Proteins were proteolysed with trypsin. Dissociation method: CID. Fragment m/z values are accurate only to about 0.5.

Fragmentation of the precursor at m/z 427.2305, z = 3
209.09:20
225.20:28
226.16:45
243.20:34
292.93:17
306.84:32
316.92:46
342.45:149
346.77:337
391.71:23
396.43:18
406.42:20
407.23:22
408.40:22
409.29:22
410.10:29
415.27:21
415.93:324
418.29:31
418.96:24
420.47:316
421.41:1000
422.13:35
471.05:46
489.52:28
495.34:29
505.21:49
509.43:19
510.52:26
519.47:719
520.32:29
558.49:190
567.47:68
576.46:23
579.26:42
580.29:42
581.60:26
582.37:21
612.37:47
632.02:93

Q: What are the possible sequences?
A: QNPTGVAPRPDK (0.99)

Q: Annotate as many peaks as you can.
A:
* 243.20 = b2
* 342.45 = y6(2+)
* 346.77 = y10(3+)
* 391.71 = y7(2+)
* 420.47 = y8(2+)
* 421.41 = prec-H2O(3+)
* 519.47 = y10(2+)
* 558.49 = b11-H2O(2+)
* 576.46 = y11(2+)
* 612.37 = y5

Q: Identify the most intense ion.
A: The signal at m/z 421.41 is annotated prec-H2O(3+): the whole peptide after loss of water.

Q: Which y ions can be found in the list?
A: y5, y6, y7, y8, y10 and y11.